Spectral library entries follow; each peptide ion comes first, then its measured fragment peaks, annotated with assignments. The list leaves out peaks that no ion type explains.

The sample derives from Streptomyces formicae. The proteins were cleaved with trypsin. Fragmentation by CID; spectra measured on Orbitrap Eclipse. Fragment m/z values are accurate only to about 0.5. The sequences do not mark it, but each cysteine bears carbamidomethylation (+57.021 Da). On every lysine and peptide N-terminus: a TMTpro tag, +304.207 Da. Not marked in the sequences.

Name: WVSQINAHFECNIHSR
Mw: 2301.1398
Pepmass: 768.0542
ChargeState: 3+
ms2:
  399.2: 16  # y3+
  491.3: 14  # b1+
  590.4: 19  # b2+
  600.2: 38  # y9++
  620.9: 52  # b8++
  635.9: 21  # y10++
  677.4: 10  # b3+
  692.9: 16  # y11++
  694.4: 26  # b9++
  758.8: 15  # b10++
  786.4: 26  # y6+
  805.5: 41  # b4+
  906.4: 12  # y15++
  915.4: 63  # y7+
  916.3: 9  # y7+ isotope
  918.5: 20  # b5+
  919.5: 9  # b5+ isotope
  952.5: 21  # b13++
  1021.0: 13  # b14++
  1032.6: 23  # b6+
  1033.6: 11  # b6+ isotope
  1062.5: 100  # y8+
  1063.5: 38  # y8+ isotope
  1103.6: 51  # b7+
  1104.6: 18  # b7+ isotope
  1199.5: 34  # y9+
  1200.7: 14  # y9+ isotope
  1270.5: 10  # y10+
  1384.6: 13  # y11+
  1385.7: 10  # y11+ isotope
Confidence: 99%

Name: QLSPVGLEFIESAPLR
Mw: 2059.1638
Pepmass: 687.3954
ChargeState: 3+
ms2:
  385.3: 100  # y3+
  386.2: 21  # y3+ isotope
  456.3: 50  # y4+
  457.3: 19  # y4+ isotope
  500.3: 12  # b7++
  543.3: 25  # y5+
  544.3: 9  # y5+ isotope
  546.3: 7  # b2+
  564.7: 23  # b8++
  633.4: 15  # b3+
  634.3: 5  # b3+ isotope
  638.4: 37  # b9++
  672.3: 34  # y6+
  673.3: 14  # y6+ isotope
  695.4: 23  # b10++
  759.9: 50  # b11++
  785.5: 12  # y7+
  802.9: 25  # b12++
  829.4: 69  # b5+ or b13-H2O++
  838.9: 17  # b13++
  886.6: 7  # b6+
  932.5: 12  # y8+
  933.5: 7  # y8+ isotope
  999.6: 7  # b7+
  1000.5: 5  # b7+ isotope
  1061.5: 3  # y9+
  1128.7: 9  # b8+
  1129.6: 8  # b8+ isotope
  1275.8: 3  # b9+
Confidence: 99%